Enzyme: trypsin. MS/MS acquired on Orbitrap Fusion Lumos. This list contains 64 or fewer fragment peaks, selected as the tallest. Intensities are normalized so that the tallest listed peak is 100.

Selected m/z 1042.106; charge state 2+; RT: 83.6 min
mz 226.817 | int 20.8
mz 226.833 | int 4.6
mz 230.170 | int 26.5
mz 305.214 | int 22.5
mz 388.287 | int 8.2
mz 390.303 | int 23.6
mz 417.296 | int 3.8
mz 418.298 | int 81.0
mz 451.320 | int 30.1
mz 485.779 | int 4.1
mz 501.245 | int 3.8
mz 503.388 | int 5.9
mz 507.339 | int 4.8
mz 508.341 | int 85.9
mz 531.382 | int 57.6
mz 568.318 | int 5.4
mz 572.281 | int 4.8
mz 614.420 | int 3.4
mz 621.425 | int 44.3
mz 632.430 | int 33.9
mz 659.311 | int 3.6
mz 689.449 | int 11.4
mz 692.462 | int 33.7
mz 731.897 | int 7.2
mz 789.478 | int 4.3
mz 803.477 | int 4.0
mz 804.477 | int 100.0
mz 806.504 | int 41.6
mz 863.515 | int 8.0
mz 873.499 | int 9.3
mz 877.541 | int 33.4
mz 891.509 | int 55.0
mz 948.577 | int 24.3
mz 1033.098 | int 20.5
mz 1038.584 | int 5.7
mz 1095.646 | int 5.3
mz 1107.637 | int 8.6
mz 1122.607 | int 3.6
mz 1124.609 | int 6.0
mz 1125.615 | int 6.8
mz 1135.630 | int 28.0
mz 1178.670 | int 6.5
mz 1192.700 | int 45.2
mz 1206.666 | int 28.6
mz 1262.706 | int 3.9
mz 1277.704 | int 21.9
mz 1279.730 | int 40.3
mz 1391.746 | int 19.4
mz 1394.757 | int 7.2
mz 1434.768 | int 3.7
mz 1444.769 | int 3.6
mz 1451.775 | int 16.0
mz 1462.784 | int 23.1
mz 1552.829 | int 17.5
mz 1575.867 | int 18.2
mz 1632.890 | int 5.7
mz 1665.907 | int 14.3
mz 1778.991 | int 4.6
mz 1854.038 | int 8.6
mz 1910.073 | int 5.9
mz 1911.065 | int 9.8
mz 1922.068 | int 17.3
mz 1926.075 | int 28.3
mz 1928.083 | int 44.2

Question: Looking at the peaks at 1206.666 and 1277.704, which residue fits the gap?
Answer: It works out to 71.038, which fits alanine (A) (residue mass 71.037).

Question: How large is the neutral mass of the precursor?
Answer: 2082.197 Da = 2 × (m/z − 1.00728).

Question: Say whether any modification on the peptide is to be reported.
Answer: Yes (a TMTpro tag on the N-terminus and a TMTpro tag on K15).

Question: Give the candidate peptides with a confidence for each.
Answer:
1. (+304.21)-LLTGDSPFAANALGK(+304.21) (prob. 99%)

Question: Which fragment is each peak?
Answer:
451.320,y1
508.341,y2
621.425,y3
692.462,y4
806.504,y5
877.541,y6
948.577,y7
1095.646,y8
1192.700,y9
1279.730,y10
1394.757,y11
1451.775,y12
1552.829,y13
1665.907,y14
418.298,b1
531.382,b2
632.430,b3
689.449,b4
804.477,b5
891.509,b6
1135.630,b8
1206.666,b9
1277.704,b10
1391.746,b11
1462.784,b12
1575.867,b13
1632.890,b14
789.478,y5-NH3
1262.706,y10-NH3
614.420,b3-H2O
873.499,b6-H2O
1444.769,b12-H2O
390.303,a1
503.388,a2
863.515,a6
1107.637,a8
1178.670,a9
1033.098,parent-H2O++
501.245,int. PFAAN
572.281,int. PFAANA
305.214,intact tag

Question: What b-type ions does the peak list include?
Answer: b1, b2, b3, b4, b5, b6, b8, b9, b10, b11, b12, b13 and b14.

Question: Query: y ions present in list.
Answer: y1, y2, y3, y4, y5, y6, y7, y8, y9, y10, y11, y12, y13 and y14.